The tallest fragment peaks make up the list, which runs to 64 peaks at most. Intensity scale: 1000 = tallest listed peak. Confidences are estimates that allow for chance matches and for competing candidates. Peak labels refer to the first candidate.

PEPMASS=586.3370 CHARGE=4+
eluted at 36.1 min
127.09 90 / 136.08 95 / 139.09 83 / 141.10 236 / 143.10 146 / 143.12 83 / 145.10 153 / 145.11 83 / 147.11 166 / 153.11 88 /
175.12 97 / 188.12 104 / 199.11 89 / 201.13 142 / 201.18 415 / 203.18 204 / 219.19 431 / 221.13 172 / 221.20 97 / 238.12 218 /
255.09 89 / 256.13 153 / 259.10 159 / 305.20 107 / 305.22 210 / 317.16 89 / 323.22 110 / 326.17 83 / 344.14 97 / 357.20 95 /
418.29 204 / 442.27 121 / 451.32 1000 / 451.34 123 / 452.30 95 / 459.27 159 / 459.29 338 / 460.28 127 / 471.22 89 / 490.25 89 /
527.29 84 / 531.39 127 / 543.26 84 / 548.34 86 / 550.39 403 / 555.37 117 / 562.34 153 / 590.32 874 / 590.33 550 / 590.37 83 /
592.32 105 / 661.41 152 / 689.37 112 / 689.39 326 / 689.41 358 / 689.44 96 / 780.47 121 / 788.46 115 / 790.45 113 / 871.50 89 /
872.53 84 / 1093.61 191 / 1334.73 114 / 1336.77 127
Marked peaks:
238.12	internal GPT-H2O
256.13	internal GPT
451.32	y1
459.29	b2
550.39	y2
562.34	a3
590.33	b3
661.41	y3-H2O
689.39	b4
780.47	y4
788.46	b5
871.50	b6-H2O
1093.61	b8
Potential peptides:
1. (+304.21)-PGMVVTFGPTGLTTEVK(+304.21)	0.99
Mods: an iTRAQ 8-plex tag on the N-terminus and an iTRAQ 8-plex tag on K17
Chemical formula: C92[13C]14H176N24[15N]2O30S
Precursor error: +0.5 ppm
Intensity explained: 33%
Cleavages seen: 8 of 16
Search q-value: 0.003
Measured neutral mass: 2341.319 Da
Residues the ladder does not order: P1-G2, T6-G8, P9-T13, T14-E15

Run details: Sample origin: Arachis hypogaea. Conditions of this sample: run type: fraction series; material: shell; extract: high-pH reversed-phase peptide fraction; itraq channels: mixed treatment conditions. Proteins were proteolysed with trypsin. Instrument of acquisition: TripleTOF 5600.